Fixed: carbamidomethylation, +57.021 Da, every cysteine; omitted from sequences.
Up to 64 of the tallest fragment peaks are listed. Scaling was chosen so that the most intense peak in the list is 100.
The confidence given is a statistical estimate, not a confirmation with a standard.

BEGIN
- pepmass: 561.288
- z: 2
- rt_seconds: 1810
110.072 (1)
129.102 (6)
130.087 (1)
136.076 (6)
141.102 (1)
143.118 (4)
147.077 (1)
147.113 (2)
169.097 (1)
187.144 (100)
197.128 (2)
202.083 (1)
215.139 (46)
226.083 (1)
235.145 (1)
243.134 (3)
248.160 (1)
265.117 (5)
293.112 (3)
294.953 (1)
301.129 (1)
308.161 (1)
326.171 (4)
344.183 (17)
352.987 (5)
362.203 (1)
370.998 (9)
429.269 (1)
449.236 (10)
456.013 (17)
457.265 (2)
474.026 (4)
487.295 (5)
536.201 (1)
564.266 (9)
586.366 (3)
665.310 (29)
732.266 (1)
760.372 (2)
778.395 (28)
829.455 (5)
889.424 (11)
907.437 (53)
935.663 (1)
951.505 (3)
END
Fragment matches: {"y1": 147.113, "y2": 248.160, "y3": 362.203, "y4": 449.236, "y5": 564.266, "y6": 665.310, "y7": 778.395, "y8": 907.437, "b2": 215.139, "b3": 344.183, "b4": 457.265, "b7": 760.372, "y1-H2O": 129.102, "y1-NH3": 130.087, "y8-H2O": 889.424, "b2-H2O": 197.128, "b3-H2O": 326.171, "a2": 187.144, "a4": 429.269, "int. SN": 202.083, "int. LE": 243.134}
Potential peptides:
  TLELTDSNTK (confidence 99%)
Mods: none
Calculated monoisotopic mass: 1120.5612 Da
Bonds covered: 8 of 9
Protein match: Protein 4.2 (EPB42, P16452)
Position in protein: 403-412
Observed mass: 1120.561 Da

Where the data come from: Sample: Homo sapiens. The technique used to fragment the peptides was HCD.